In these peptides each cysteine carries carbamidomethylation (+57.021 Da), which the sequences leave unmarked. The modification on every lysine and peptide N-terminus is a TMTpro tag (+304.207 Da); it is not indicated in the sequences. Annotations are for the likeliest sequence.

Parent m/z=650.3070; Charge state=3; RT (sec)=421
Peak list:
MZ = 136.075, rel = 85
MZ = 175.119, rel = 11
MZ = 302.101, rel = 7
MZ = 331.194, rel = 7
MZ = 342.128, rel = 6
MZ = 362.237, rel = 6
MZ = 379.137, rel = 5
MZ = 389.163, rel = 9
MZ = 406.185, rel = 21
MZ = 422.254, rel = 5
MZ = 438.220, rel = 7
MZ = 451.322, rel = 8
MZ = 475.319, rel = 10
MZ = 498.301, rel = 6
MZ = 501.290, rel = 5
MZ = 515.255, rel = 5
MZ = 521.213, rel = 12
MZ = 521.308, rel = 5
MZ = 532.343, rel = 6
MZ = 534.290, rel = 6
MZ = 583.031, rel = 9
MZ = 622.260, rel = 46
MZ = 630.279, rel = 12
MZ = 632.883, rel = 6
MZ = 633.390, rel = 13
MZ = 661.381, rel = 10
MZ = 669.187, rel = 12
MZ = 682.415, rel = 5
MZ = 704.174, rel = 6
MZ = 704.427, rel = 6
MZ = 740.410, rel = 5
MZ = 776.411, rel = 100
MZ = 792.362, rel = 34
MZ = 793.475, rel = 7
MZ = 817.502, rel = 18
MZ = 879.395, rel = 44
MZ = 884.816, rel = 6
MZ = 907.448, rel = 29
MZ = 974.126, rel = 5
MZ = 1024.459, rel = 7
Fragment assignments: 175.119: y1 +R, 406.185: y3 +CA, 521.213: y4 +D, 622.260: y5 +T, 792.362: y7 +GI, 879.395: y8 +S, 362.237: b1 +G, 475.319: b2 +L, 532.343: b3 +G, 661.381: b4 +E, 776.411: b5 +D, 907.448: b6 +M, 389.163: y3-NH3, 1024.459: y9-H2O, 633.390: a4, 136.075: Imm-Y
Putative peptide: GLGEDMYSGITDCAR
Certainty: 99%
PTMs: only the fixed ones; Precursor error: +0.0 ppm; Matched intensity: 72%; Bonds covered: 12 of 14; Species: Homo sapiens; Neutral mass: 1947.899 Da

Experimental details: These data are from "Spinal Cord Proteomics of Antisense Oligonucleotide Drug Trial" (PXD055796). organism=Homo sapiens. The sample: run type: fraction series; material: spinal cord tissue; extract: high-pH reversed-phase peptide fraction; fraction: 56. enzyme=trypsin. Which instrument and fragmentation? Orbitrap Astral and HCD.